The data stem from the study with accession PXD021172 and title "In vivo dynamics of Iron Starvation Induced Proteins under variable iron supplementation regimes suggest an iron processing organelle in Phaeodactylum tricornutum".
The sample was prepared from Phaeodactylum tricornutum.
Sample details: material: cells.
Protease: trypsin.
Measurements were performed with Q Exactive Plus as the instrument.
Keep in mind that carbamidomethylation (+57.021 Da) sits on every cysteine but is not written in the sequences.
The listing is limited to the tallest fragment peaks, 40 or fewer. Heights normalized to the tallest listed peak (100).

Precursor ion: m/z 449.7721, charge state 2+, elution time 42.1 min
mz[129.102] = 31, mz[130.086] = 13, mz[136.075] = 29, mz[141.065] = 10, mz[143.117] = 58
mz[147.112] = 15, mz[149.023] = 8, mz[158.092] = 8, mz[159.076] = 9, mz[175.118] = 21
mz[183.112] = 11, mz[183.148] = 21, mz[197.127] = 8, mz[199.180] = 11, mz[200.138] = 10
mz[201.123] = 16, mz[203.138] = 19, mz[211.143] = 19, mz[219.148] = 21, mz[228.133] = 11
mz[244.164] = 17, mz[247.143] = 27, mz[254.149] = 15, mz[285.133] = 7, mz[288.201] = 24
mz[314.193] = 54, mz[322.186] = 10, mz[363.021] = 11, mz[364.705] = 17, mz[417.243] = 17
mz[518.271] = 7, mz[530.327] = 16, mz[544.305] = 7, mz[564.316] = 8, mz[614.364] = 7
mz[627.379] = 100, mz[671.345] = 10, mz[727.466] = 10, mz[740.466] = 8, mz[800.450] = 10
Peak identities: 175.118 -> y1 +R, 288.201 -> y2 +I, 417.243 -> y3 +E, 530.327 -> y4 +I, 627.379 -> y5 +P, 314.193 -> y5²⁺, 740.466 -> y6 +L, 159.076 -> b2 +GT, 158.092 -> y1-NH3, 141.065 -> b2-H2O, 254.149 -> b3-H2O, 244.164 -> a3, 183.148 -> LP-CO internal, 211.143 -> LP internal
Call: GTLPIEIR [99%]
PTMs: none | Elemental formula: C40H71N11O12 | Mass error: +1.4 ppm | Bonds covered: 6 of 7 | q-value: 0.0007 | Protein's organism: Phaeodactylum tricornutum | Precursor neutral mass: 897.530 Da | Order not fixed by the main ion series: G1-T2